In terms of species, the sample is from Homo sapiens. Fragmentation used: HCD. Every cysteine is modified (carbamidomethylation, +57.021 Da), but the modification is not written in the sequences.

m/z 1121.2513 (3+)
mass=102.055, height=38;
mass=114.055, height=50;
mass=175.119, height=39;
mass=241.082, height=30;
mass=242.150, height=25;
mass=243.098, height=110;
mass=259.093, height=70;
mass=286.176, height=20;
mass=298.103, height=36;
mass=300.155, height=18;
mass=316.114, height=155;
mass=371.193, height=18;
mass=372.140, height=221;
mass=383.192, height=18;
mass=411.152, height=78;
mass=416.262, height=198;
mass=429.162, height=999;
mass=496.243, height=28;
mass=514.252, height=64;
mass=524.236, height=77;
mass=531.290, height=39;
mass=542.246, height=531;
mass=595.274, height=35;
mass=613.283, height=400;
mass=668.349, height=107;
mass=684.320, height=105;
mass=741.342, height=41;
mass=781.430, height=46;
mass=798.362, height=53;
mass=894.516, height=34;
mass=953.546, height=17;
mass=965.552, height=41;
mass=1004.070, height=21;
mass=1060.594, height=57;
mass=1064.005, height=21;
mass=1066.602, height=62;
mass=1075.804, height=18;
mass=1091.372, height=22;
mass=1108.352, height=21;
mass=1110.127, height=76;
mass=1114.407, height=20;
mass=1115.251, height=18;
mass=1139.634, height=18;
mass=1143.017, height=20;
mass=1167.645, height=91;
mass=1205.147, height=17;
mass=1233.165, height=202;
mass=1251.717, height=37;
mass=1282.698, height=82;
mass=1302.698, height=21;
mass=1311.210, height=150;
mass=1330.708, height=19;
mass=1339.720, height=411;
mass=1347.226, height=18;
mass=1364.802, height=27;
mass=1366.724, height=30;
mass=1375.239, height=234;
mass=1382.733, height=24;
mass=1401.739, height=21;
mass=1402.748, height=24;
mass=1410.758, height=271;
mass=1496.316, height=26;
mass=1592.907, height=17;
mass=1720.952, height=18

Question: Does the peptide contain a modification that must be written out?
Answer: Yes, the peptide is modified: acetylation on the N-terminus.

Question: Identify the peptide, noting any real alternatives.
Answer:
1) [Acetyl]-AEEGIAAGGVMDVNTALQEVLKTALIHDGLARG (confidence 98%)

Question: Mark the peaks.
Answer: immonium E (102.055); b1 (114.055); int. EE-H2O (241.082); int. LQ (242.150); b2 (243.098); int. EE (259.093); int. TAL (286.176); int. EEG-H2O (298.103); int. EGI (300.155); int. EEG (316.114); int. LQE (371.193); b3 (372.140); b4-H2O (411.152); y4 (416.262); b4 (429.162); a5 (514.252); b5-H2O (524.236); b5 (542.246); b6-H2O (595.274); b6 (613.283); b7 (684.320); b8 (741.342); b9 (798.362); y20^2+ (1060.594); y21^2+ (1110.127); precursor-H2O^3+ (1115.251); y22^2+ (1167.645); y23^2+ (1233.165); y12 (1251.717); y24^2+ (1282.698); y25-NH3^2+ (1302.698); y25^2+ (1311.210); y26-H2O^2+ (1330.708); y26^2+ (1339.720); y13 (1364.802); y27-NH3^2+ (1366.724); y27^2+ (1375.239); y28-H2O^2+ (1401.739); y28^2+ (1410.758); y15 (1592.907)

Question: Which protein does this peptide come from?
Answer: Small ribosomal subunit protein eS12 (RPS12, P25398), residues 2 to 34.

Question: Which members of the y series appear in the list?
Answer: y4, y12, y13, y15, y20, y21, y22, y23, y24, y25, y26, y27 and y28.

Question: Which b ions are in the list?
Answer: b1, b2, b3, b4, b5, b6, b7, b8 and b9.